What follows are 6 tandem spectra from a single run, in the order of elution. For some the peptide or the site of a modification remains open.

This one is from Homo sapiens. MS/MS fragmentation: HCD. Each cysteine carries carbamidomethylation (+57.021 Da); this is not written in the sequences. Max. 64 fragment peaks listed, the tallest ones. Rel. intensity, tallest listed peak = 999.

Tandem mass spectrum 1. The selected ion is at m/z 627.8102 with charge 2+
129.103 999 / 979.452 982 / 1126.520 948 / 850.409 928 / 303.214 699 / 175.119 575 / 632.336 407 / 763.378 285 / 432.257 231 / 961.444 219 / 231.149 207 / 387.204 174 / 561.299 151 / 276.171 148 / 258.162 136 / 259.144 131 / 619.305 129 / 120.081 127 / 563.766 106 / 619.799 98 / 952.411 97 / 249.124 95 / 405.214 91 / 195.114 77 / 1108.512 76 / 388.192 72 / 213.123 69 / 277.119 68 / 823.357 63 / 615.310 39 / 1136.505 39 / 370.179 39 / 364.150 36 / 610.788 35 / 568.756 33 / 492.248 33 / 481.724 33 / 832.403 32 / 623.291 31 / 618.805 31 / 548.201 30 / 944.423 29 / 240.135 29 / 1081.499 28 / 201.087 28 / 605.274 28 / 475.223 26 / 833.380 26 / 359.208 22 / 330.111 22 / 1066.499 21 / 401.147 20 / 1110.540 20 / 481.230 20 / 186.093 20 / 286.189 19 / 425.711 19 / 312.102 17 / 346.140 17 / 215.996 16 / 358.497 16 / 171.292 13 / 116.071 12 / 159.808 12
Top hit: KFESMAEEKR
How sure: 0.99
Close rivals: nothing close
Theoretical neutral mass: 1253.6074 Da
Share of listed intensity explained: 78%
Cleavages seen: 9 of 9
Peaks accounted for: y1 175.119; y2 303.214; y3 432.257; y4 561.299; y5 632.336; y6 763.378; y7 850.409; y7^2+ 425.711; y8 979.452; y9 1126.520; y9^2+ 563.766; b2 276.171; b3 405.214; b4 492.248; b5 623.291; b8 952.411; y2-NH3 286.189; y5-NH3 615.310; y7-H2O 832.403; y7-NH3 833.380; y8-H2O 961.444; y8-H2O^2+ 481.230; y9-H2O 1108.512; b2-H2O 258.162; b2-NH3 259.144; b3-H2O 387.204; b3-NH3 388.192; b4-NH3 475.223; b5-H2O 605.274; p-H2O^2+ 618.805; p-NH3^2+ 619.305; int. AE 201.087; int. FE-CO 249.124; int. FE 277.119; int. FES-H2O 346.140; int. FES 364.150; immonium F 120.081

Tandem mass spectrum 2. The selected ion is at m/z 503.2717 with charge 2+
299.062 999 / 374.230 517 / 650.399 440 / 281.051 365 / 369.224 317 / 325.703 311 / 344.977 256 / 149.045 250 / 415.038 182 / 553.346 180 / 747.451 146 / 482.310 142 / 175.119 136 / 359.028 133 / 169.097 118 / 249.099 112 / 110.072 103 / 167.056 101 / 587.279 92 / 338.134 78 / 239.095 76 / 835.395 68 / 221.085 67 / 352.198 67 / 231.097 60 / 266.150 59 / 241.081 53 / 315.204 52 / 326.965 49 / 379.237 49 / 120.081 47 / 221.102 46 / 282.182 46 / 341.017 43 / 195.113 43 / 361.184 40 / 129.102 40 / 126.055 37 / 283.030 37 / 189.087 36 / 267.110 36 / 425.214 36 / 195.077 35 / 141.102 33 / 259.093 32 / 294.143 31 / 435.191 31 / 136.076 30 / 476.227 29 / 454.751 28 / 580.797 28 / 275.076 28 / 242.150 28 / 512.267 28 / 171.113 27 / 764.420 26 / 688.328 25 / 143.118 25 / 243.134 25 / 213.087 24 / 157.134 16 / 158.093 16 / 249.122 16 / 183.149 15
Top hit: EEPPALPPR
How sure: 0.99
Close rivals: nothing close
Theoretical neutral mass: 1004.5291 Da
Share of listed intensity explained: 40%
Cleavages seen: 6 of 8
Peaks accounted for: y1 175.119; y3 369.224; y4 482.310; y5 553.346; y6 650.399; y6^2+ 325.703; y7 747.451; y7^2+ 374.230; b2 259.093; y1-NH3 158.093; y3-NH3 352.198; b2-H2O 241.081; b3-H2O 338.134; b4-H2O 435.191; a2 231.097; int. PPA 266.150; int. PAL 282.182; int. PPAL 379.237

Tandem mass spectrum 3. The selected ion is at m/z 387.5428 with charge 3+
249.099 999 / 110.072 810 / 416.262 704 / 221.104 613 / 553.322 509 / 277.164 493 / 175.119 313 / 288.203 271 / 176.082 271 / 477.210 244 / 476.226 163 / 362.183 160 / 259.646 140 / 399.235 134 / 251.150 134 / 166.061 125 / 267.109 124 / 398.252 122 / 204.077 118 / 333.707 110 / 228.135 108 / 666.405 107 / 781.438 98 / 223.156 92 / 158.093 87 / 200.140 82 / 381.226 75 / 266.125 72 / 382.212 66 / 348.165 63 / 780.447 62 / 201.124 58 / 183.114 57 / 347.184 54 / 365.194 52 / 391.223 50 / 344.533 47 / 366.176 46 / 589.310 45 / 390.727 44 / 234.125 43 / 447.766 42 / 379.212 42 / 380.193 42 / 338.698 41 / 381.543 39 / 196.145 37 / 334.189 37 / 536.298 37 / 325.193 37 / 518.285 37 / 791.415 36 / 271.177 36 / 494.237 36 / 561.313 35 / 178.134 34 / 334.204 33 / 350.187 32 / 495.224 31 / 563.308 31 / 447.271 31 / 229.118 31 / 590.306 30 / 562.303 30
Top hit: EHINIHQLR with an M+1 precursor
How sure: 0.70
Close rivals: EHIN[+0.9840]IHQLR (0.20)
Peaks accounted for, taking the likeliest candidate: y1 175.119; y2 288.203; y3 416.262; y4 553.322; y4^2+ 277.164; y5 666.405; y5^2+ 333.707; y6 780.447; y6^2+ 390.727; y7^2+ 447.271; b2 267.109; b3 380.193; b4 494.237; y1-NH3 158.093; y2-NH3 271.177; y3-H2O 398.252; y3-NH3 399.235; y4-NH3 536.298; y5-NH3^2+ 325.193; y6-NH3^2+ 382.212; b2-H2O 249.099; b3-H2O 362.183; b4-H2O 476.226; b4-NH3 477.210; b5-H2O 589.310; p-NH3^3+ 381.543; int. IN-CO 200.140; int. HI-CO 223.156; int. IN 228.135; int. HI 251.150; int. HQ 266.125; int. HIN 365.194; int. IHQ 379.212; immonium H 110.072

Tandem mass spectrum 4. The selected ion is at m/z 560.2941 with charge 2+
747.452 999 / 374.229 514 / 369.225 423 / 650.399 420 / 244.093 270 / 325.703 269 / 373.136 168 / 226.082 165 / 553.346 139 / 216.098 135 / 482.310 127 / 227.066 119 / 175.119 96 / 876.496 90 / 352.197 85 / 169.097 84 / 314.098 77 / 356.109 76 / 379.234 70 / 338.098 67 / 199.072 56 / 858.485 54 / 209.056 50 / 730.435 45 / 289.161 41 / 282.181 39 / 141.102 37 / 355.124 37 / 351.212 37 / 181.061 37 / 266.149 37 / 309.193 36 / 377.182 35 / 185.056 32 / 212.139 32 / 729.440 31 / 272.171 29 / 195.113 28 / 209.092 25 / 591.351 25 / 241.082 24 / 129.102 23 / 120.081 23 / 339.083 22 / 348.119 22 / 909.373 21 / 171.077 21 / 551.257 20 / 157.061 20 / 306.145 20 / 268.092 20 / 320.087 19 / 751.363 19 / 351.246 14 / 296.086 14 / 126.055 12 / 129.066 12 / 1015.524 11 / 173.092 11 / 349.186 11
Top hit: NEEPPALPPR
How sure: 0.99
Close rivals: nothing close
Theoretical neutral mass: 1118.5720 Da
Share of listed intensity explained: 83%
Cleavages seen: 8 of 9
Peaks accounted for: y1 175.119; y2 272.171; y3 369.225; y4 482.310; y5 553.346; y6 650.399; y6^2+ 325.703; y7 747.452; y7^2+ 374.229; y8 876.496; b2 244.093; b3 373.136; b7 751.363; y3-H2O 351.212; y3-NH3 352.197; y8-H2O 858.485; b2-H2O 226.082; b2-NH3 227.066; b3-H2O 355.124; b3-NH3 356.109; a2 216.098; int. PA-CO 141.102; int. PA 169.097; int. PP 195.113; int. PPA 266.149; int. PAL 282.181; int. PPAL 379.234

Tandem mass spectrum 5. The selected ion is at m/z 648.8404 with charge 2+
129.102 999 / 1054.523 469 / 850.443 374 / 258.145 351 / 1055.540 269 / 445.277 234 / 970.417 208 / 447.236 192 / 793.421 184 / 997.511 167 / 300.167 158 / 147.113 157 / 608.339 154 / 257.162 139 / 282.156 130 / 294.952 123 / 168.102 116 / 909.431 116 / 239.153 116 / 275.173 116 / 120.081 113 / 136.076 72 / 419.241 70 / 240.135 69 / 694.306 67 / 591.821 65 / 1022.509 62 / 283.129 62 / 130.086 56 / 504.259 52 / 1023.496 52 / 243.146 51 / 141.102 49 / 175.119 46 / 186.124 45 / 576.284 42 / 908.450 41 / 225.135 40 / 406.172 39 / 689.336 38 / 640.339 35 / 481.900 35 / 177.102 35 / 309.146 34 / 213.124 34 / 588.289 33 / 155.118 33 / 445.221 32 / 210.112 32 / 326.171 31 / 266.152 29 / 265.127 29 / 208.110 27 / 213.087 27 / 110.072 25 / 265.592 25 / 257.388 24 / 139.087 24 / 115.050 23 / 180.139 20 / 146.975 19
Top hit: [+43.0058]-AKGFGGQYGIQK
How sure: 0.99
Close rivals: nothing close
Theoretical neutral mass: 1295.6622 Da
Share of listed intensity explained: 72%
Cleavages seen: 10 of 11
Peaks accounted for: y1 147.113; y2 275.173; y4 445.277; y5 608.339; y7 793.421; y8 850.443; y9 997.511; y10 1054.523; y11^2+ 591.821; b1 115.050; b2 243.146; b3 300.167; b4 447.236; b5 504.259; b7 689.336; b9 909.431; b10 1022.509; y1-H2O 129.102; y1-NH3 130.086; y2-H2O 257.162; y2-NH3 258.145; b2-H2O 225.135; b3-H2O 282.156; a4 419.241; int. KG 186.124; int. GGQY 406.172; immonium F 120.081; immonium Y 136.076

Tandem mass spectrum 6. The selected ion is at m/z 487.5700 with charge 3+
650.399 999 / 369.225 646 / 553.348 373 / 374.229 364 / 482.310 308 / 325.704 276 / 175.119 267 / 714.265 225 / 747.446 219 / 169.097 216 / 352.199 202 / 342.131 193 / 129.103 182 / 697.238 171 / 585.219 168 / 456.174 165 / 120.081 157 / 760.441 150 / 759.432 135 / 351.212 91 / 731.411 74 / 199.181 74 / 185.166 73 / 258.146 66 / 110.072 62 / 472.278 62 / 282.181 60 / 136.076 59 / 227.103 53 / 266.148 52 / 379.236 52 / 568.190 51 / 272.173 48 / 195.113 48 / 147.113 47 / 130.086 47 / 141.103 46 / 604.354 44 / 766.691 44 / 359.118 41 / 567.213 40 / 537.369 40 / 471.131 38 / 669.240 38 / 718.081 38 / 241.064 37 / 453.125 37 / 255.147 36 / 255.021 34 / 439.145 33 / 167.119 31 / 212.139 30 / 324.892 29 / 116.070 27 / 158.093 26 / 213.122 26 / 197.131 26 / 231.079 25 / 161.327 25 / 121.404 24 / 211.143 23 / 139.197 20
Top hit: PEDNEEPPALPPR
How sure: 0.99
Close rivals: nothing close
Theoretical neutral mass: 1459.6943 Da
Share of listed intensity explained: 74%
Cleavages seen: 11 of 12
Peaks accounted for: y1 175.119; y2 272.173; y3 369.225; y4 482.310; y5 553.348; y6 650.399; y6^2+ 325.704; y7 747.446; y7^2+ 374.229; b2 227.103; b3 342.131; b4 456.174; b5 585.219; b6 714.265; y1-NH3 158.093; y2-NH3 255.147; y3-NH3 352.199; b4-NH3 439.145; b5-H2O 567.213; b5-NH3 568.190; b6-NH3 697.238; int. PA-CO 141.103; int. PP-CO 167.119; int. PA 169.097; int. PP 195.113; int. LP 211.143; int. PPA 266.148; int. PAL 282.181; int. PPAL 379.236